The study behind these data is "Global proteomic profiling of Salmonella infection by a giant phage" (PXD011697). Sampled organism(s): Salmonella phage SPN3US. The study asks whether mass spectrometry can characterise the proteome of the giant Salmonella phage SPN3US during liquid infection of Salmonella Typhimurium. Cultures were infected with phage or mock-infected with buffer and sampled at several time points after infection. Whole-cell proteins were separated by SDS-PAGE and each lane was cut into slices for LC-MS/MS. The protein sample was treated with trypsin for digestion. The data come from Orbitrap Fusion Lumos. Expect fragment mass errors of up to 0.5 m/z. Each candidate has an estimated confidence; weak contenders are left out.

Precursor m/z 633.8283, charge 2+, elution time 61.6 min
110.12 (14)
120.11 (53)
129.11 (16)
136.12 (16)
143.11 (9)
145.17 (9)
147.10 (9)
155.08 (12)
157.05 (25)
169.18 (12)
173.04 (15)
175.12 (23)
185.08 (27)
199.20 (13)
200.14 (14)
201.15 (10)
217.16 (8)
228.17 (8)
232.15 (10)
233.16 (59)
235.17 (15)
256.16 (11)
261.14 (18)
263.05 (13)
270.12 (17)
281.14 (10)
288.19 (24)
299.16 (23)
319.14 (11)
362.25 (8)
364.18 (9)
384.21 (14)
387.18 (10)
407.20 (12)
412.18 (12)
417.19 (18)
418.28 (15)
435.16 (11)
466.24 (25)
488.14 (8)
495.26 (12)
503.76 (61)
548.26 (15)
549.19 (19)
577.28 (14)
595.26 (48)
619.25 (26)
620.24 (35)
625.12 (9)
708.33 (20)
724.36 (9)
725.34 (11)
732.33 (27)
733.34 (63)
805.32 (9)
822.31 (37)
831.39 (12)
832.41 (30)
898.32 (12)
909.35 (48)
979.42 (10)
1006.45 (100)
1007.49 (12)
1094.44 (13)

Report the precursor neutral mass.
Multiplying (m/z − 1.00728) by 2 gives a neutral mass of 1265.642 Da.

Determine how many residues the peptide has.
The peptide is 11 residues long.

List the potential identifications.
IFPSNIEFSGR (firm, 99%)

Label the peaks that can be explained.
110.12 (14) [unassigned]
120.11 (53) [immonium F]
129.11 (16) [unassigned]
136.12 (16) [unassigned]
143.11 (9) [unassigned]
145.17 (9) [unassigned]
147.10 (9) [unassigned]
155.08 (12) [unassigned]
157.05 (25) [y1-H2O]
169.18 (12) [unassigned]
173.04 (15) [unassigned]
175.12 (23) [y1]
185.08 (27) [unassigned]
199.20 (13) [unassigned]
200.14 (14) [unassigned]
201.15 (10) [unassigned]
217.16 (8) [unassigned]
228.17 (8) [unassigned]
232.15 (10) [y2]
233.16 (59) [a2]
235.17 (15) [unassigned]
256.16 (11) [unassigned]
261.14 (18) [b2]
263.05 (13) [unassigned]
270.12 (17) [unassigned]
281.14 (10) [unassigned]
288.19 (24) [unassigned]
299.16 (23) [unassigned]
319.14 (11) [y3]
362.25 (8) [unassigned]
364.18 (9) [unassigned]
384.21 (14) [unassigned]
387.18 (10) [unassigned]
407.20 (12) [unassigned]
412.18 (12) [unassigned]
417.19 (18) [a4]
418.28 (15) [unassigned]
435.16 (11) [unassigned]
466.24 (25) [y4]
488.14 (8) [unassigned]
495.26 (12) [unassigned]
503.76 (61) [y9++]
548.26 (15) [unassigned]
549.19 (19) [unassigned]
577.28 (14) [y5-H2O or y10++]
595.26 (48) [y5]
619.25 (26) [unassigned]
620.24 (35) [unassigned]
625.12 (9) [unassigned]
708.33 (20) [y6]
724.36 (9) [unassigned]
725.34 (11) [unassigned]
732.33 (27) [unassigned]
733.34 (63) [unassigned]
805.32 (9) [y7-NH3]
822.31 (37) [y7]
831.39 (12) [unassigned]
832.41 (30) [unassigned]
898.32 (12) [unassigned]
909.35 (48) [y8]
979.42 (10) [unassigned]
1006.45 (100) [y9]
1007.49 (12) [y9 isotope]
1094.44 (13) [unassigned]

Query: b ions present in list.
b2.

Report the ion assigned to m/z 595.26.
The ion y5 gives the peak at m/z 595.26; it corresponds to the last 5 residues (EFSGR), charge 1+.

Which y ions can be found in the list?
y1, y2, y3, y4, y5, y6, y7, y8 and y9.

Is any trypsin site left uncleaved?
No.